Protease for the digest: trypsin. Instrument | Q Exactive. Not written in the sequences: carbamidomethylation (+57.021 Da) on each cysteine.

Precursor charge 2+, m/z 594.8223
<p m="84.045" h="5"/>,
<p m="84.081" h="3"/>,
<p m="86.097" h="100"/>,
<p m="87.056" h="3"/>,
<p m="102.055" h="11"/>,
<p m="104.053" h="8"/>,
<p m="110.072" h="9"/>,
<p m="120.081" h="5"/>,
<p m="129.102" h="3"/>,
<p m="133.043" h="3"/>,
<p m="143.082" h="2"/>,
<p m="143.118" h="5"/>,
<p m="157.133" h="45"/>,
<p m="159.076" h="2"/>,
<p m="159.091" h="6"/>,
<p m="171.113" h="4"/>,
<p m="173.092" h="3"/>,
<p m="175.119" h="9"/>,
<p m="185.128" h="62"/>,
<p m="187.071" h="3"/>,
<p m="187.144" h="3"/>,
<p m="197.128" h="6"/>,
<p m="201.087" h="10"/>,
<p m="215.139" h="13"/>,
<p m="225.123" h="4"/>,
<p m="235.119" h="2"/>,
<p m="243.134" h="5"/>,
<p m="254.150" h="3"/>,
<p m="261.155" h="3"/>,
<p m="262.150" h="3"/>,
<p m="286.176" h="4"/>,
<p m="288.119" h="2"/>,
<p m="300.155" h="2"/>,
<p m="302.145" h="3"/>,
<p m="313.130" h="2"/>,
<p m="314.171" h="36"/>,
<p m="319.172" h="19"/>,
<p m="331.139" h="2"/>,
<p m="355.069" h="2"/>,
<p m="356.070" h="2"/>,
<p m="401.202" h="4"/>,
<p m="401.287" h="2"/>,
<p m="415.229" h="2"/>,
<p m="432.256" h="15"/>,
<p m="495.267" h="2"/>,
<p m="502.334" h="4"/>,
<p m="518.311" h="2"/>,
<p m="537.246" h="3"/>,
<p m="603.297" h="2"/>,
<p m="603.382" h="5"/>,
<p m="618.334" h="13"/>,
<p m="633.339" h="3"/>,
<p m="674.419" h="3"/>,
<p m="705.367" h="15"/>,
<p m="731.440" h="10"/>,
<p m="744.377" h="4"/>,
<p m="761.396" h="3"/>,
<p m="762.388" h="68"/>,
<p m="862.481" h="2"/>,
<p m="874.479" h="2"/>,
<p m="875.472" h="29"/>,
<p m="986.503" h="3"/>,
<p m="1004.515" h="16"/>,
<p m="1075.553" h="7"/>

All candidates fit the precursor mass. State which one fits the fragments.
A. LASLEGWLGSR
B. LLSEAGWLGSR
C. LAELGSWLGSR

Best fit: C
b and y ions matched in the spectrum: 8 for A, 6 for B and 12 for C.

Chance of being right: 99%
Matched peaks:
- imm(E-H2O), 84.045
- imm(L/I), 86.097
- imm(E), 102.055
- internal LG-CO, 143.118
- a2, 157.133
- imm(W), 159.091
- internal LG, 171.113
- internal AE-CO, 173.092
- y1, 175.119
- b2, 185.128
- internal AE, 201.087
- internal EL-CO, 215.139
- internal EL-H2O, 225.123
- internal EL, 243.134
- y2, 262.150
- a3, 286.176
- internal ELG, 300.155
- y3-NH3, 302.145
- internal GSW-H2O, 313.130
- b3, 314.171
- y3, 319.172
- internal GSW, 331.139
- y4-NH3, 415.229
- y4, 432.256
- y5, 618.334
- y6, 705.367
- y7-H2O, 744.377
- y7, 762.388
- y8, 875.472
- y9-H2O, 986.503
- y9, 1004.515
- y10, 1075.553